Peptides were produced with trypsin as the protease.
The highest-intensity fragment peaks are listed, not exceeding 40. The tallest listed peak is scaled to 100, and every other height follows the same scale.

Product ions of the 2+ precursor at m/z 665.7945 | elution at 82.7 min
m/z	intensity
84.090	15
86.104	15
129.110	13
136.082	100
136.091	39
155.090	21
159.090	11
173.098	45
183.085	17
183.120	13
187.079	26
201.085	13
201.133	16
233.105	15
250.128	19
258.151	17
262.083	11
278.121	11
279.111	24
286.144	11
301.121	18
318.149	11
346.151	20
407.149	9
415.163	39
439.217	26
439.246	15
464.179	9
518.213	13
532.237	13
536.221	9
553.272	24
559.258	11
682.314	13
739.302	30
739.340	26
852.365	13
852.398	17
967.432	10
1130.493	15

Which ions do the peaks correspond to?
201.085 [b2] | 439.217 [y3] | 553.272 [y4] | 682.314 [y5] | 739.340 [y6] | 852.398 [y7] | 967.432 [y8] | 1130.493 [y9]

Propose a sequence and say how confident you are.
EAYDLGENYEK
Confidence: 0.99

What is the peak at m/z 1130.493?
At m/z 1130.493 the ion is y9, which denotes the last 9 residues (YDLGENYEK), charge 1+.

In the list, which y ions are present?
y3, y4, y5, y6, y7, y8 and y9.

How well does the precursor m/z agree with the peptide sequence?
Since the calculated m/z is 665.7935, the error works out to +1.5 ppm.